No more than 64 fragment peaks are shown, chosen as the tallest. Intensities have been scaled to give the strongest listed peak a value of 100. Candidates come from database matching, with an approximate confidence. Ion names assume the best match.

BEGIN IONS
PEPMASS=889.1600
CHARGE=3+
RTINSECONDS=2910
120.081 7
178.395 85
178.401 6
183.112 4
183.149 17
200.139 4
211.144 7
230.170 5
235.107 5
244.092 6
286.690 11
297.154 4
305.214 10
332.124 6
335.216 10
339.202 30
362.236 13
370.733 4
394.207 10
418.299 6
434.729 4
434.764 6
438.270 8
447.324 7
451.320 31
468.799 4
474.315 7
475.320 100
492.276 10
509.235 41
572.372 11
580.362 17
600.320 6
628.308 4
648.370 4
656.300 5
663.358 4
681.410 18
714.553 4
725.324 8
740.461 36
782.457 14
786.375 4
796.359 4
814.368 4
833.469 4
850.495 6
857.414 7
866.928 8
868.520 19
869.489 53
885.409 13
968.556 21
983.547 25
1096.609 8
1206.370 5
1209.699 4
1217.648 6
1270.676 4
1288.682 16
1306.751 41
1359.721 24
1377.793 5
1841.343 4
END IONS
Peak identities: [(451.32, "y1 +K[TMTpro]"), (580.36, "y2 +E"), (681.41, "y3 +T"), (782.46, "y4 +T"), (869.49, "y5 +S"), (968.56, "y6 +V"), (1096.61, "y7 +Q"), (1209.70, "y8 +I"), (1306.75, "y9 +P"), (1377.79, "y10 +A"), (362.24, "b1 +[TMTpro]-G"), (475.32, "b2 +L"), (572.37, "b3 +P"), (740.46, "b5 +PA"), (868.52, "b6 +Q"), (983.55, "b7 +D"), (1217.65, "b9 +FS"), (1288.68, "b10 +A"), (1359.72, "b11 +A"), (1270.68, "b10-H2O"), (447.32, "a2"), (183.15, "internal LP-CO"), (211.14, "internal LP"), (235.11, "internal FS"), (244.09, "internal QD"), (297.15, "internal PAQ"), (339.20, "internal PIQ"), (394.21, "internal PPAQ"), (438.27, "internal PIQV"), (509.24, "internal PPAQD"), (656.30, "internal PPAQDF"), (120.08, "immonium F"), (305.21, "tag ion")]
Proposed peptides: {"[TMTpro]-GLPPAQDFSAAPIQVSTTEK[TMTpro]": "firm, 99%"}
Mass error: -1.4 ppm; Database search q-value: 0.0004; Species: Saccharomyces cerevisiae; Order not shown by the fragments: P4-A5, F8-S9

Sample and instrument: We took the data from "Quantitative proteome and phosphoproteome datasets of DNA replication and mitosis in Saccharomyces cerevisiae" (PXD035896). This sample is of Saccharomyces cerevisiae origin. Experimental condition: strain: W303; material: cells; genotype: wild type; medium: YEPD (yeast extract, peptone, glucose); method: TMT isobaric labelling. Proteolysis was carried out with trypsin. Fragmentation was carried out by HCD.